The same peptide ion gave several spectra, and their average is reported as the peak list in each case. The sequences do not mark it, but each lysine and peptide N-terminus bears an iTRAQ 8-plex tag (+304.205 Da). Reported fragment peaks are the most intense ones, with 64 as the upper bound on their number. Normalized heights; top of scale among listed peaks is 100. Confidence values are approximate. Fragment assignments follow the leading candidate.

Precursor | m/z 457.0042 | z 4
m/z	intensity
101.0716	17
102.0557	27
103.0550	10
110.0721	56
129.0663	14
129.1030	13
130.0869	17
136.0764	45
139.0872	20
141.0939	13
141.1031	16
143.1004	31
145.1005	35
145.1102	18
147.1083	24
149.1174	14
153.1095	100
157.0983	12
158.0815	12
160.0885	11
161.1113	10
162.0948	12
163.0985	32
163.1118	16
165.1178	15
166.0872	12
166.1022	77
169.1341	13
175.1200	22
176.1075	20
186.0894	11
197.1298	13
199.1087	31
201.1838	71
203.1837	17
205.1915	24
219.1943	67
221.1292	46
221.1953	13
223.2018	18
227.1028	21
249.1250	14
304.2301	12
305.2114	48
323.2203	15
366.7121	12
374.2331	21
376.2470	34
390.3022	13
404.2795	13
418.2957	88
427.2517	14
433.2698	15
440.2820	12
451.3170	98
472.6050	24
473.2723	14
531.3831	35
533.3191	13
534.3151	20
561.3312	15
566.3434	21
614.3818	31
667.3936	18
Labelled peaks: 451.3170 is y1, 305.2114 is tag ion, 376.2470 is b1, 566.3434 is y2, 667.3936 is y3, 101.0716 is Imm-Q, 561.3312 is b3, 433.2698 is b2
Leading candidate: AGQTFTFTTDK, probability 0.90
Modified residues: only the fixed ones; Elemental formula: C68[13C]14H129N19[15N]2O25; Calculated mass: 1823.9879 Da; Matched intensity: 16%; Bond coverage: 6 of 10; Source protein: Pyruvate kinase I (pykF, P0AD61)

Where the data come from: Source organism: Escherichia coli. Peptide fragmentation: HCD.